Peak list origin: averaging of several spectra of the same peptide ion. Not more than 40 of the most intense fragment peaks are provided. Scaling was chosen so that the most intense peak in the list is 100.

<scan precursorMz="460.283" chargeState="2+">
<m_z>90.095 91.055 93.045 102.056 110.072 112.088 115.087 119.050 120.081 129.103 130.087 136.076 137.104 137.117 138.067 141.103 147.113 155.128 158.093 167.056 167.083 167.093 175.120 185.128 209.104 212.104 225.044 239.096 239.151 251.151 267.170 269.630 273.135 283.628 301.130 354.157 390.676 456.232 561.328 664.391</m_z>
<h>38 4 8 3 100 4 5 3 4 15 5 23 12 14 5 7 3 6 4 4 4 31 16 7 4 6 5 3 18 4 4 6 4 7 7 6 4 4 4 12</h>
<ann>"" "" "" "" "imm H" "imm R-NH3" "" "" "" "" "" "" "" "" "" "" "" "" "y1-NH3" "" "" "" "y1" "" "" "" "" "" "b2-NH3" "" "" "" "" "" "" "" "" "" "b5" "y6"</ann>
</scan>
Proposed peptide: VRPAHLAR
Estimated probability: 0.90
Mods: none
Formula: C40H70N16O9
Calculated mass: 918.5512 Da
Species: Escherichia coli
Order not shown by the fragments: V1-R2, P3-H5, L6-A7

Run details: Sample: Escherichia coli. Ions fragmented via HCD.